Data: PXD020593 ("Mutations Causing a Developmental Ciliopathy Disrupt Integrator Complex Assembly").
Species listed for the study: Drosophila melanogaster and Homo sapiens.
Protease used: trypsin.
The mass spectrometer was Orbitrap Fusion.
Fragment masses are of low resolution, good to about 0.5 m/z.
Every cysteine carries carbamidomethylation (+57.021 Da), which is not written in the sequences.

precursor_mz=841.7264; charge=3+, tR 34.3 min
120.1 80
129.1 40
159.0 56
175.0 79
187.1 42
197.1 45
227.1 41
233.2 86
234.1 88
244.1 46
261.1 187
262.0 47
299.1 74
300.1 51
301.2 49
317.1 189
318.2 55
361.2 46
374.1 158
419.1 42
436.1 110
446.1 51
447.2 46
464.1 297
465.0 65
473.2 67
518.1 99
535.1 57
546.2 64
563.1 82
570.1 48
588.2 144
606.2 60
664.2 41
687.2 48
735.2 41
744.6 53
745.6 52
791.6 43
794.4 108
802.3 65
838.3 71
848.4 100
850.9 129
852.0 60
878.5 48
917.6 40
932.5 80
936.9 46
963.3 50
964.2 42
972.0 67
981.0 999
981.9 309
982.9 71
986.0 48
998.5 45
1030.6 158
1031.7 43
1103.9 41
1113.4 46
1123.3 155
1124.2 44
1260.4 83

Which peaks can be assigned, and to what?
imm(F) 120.1, b3-H2O 299.1, b3 317.1, a4 436.1, b4-H2O 446.1, b4 464.1, b4+i 465.0, b9(2+) 518.1, b5-NH3 546.2, b5 563.1, y5-H2O 588.2, y5 606.2, y6 735.2, y13(2+) 794.4, b14(2+) 838.3, y7 848.4, y14(2+) 850.9, y15(2+) 932.5, y8 963.3, y16(2+) 981.0, y17(2+) 1030.6, y18(2+) 1103.9, y9 1123.3, y9+i 1124.2, y10 1260.4

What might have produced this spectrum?
DSNFVPYIVDLHCDLETCLGR, confident